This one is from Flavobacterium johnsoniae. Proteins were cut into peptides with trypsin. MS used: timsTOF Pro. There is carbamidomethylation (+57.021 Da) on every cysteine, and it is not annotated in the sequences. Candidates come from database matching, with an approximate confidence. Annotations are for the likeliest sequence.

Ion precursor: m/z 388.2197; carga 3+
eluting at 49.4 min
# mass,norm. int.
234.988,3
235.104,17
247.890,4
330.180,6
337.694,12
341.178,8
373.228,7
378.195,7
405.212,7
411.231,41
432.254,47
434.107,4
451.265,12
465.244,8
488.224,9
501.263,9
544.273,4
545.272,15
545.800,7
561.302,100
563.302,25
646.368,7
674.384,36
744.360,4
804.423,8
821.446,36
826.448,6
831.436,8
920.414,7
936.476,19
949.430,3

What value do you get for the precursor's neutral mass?
Result 1161.637 Da; calc: (m/z − 1.00728) × 3.

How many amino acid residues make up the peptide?
The peptide has 9 residues.

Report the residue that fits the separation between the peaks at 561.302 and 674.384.
The spacing comes out at 113.082. That corresponds to leucine or isoleucine (L/I), residue mass 113.084.

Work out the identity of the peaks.
y3	432.254
y4	561.302
y5	674.384
y5 2+	337.694
y6	821.446
y6 2+	411.231
y7	936.476
y4-NH3	544.273
y6-NH3	804.423

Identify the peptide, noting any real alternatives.
LIDFIEKER
ID confidence: confident

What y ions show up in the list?
y3, y4, y5, y6 and y7.

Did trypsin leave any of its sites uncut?
1, located after K7.

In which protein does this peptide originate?
Lipopolysaccharide export system permease protein (SAMN05444388_10323, A0A1M5KD51), residues 255 to 263.

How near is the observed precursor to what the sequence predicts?
Calculation gives m/z 388.2204, hence an error of -1.8 ppm.